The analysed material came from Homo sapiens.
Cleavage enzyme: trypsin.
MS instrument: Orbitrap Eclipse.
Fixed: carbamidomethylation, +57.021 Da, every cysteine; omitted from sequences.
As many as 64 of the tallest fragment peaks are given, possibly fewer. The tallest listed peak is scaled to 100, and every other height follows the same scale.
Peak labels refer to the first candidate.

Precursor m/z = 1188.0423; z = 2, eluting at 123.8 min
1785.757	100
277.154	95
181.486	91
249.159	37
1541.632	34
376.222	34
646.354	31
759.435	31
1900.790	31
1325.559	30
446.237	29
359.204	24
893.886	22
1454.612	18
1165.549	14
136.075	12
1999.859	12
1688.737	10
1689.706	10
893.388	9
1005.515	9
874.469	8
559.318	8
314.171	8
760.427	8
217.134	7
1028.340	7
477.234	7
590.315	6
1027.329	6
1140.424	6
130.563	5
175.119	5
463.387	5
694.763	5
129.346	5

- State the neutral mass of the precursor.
  2374.070 Da. Working: subtract the proton mass 1.00728 from the m/z, then multiply by 2.

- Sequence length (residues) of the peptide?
  Peptide length = 20 residues.

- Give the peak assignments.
  175.12 (y1) | 359.20 (y3) | 446.24 (y4) | 559.32 (y5) | 646.35 (y6) | 759.44 (y7) | 874.47 (y8) | 1005.52 (y9) | 1165.55 (y10) | 1325.56 (y11) | 1454.61 (y12) | 1541.63 (y13) | 1688.74 (y14) | 1785.76 (y15) | 893.39 (y15++) | 1900.79 (y16) | 1999.86 (y17) | 277.15 (b2) | 376.22 (b3) | 590.32 (b5) | 249.16 (a2) | 314.17 (internal-VVD) | 477.23 (internal-YVVD) | 136.08 (Imm-Y)

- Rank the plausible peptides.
  IYVVDPFSECCMDISLSPSR, confident

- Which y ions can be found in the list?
  y1, y3, y4, y5, y6, y7, y8, y9, y10, y11, y12, y13, y14, y15, y16 and y17.